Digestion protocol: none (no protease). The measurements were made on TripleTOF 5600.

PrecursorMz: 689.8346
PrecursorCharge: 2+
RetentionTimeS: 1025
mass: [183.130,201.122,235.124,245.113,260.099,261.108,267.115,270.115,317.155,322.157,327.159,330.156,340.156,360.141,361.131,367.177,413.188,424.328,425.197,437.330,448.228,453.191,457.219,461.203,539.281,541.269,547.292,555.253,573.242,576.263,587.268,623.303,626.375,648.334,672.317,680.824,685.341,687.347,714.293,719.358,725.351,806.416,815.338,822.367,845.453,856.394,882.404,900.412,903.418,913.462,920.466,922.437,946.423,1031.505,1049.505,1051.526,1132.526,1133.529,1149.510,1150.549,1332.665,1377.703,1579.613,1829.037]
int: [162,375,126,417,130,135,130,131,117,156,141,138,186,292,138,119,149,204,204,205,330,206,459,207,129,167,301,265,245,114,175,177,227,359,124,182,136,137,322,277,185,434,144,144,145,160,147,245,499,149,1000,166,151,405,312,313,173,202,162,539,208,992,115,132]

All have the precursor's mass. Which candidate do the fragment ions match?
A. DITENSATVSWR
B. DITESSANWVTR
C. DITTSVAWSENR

The answer is DITENSATVSWR, option A.

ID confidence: near certain, 99%
Ion assignments: 201.122 a2 | 448.228 y3 | 547.292 y4 | 573.242 b5 | 623.303 y11-H2O^2 | 648.334 y5 | 680.824 precursor-H2O^2 | 714.293 b7-NH3 | 806.416 y7 | 815.338 b8-NH3 | 903.418 y8-NH3 | 920.466 y8 | 1031.505 y9-H2O | 1049.505 y9 | 1132.526 y10-H2O | 1133.529 y10-NH3 | 1150.549 y10